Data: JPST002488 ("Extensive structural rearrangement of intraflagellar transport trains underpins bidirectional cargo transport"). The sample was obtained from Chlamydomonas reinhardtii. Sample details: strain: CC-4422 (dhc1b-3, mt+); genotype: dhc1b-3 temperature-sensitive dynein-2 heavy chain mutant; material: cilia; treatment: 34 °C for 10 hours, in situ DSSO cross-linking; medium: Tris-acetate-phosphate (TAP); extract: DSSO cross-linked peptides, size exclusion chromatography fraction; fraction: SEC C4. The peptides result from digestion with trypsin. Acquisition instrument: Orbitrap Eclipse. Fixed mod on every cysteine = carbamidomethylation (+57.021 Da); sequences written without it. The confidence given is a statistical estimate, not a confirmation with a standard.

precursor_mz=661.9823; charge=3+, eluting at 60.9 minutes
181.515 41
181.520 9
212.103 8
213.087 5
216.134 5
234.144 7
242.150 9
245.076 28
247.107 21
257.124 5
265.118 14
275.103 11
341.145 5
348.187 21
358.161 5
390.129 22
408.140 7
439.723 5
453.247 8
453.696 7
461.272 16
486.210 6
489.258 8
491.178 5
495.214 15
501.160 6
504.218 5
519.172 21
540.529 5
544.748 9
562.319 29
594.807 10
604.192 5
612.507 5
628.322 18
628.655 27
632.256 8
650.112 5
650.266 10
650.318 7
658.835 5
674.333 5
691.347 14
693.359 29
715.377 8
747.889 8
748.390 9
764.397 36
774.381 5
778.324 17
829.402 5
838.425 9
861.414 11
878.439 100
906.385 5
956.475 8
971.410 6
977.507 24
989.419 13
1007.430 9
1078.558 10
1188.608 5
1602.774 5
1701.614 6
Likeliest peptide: EYDELQQTVNAMTLNSK
Match probability: 0.99
Elemental formula: C83H134N22O32S | Error: -0.2 ppm | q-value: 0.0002 | Taxon: Chlamydomonas reinhardtii | Precursor neutral mass: 1982.925 Da
What each peak is:
| m/z | ion |
|---|---|
| 234.144 | y2 |
| 348.187 | y3 |
| 461.272 | y4 |
| 562.319 | y5 |
| 693.359 | y6 |
| 764.397 | y7 |
| 878.439 | y8 |
| 439.723 | y8^2+ |
| 977.507 | y9 |
| 489.258 | y9^2+ |
| 1078.558 | y10 |
| 408.140 | b3 |
| 650.266 | b5 |
| 778.324 | b6 |
| 906.385 | b7 |
| 1007.430 | b8 |
| 216.134 | y2-H2O |
| 861.414 | y8-NH3 |
| 1188.608 | y11-H2O |
| 594.807 | y11-H2O^2+ |
| 658.835 | y12-H2O^2+ |
| 715.377 | y13-H2O^2+ |
| 275.103 | b2-H2O |
| 390.129 | b3-H2O |
| 519.172 | b4-H2O |
| 632.256 | b5-H2O |
| 989.419 | b8-H2O |
| 265.118 | a2 |
| 242.150 | LQ internal |
| 245.076 | DE internal |
| 257.124 | QQ internal |
| 358.161 | DEL internal |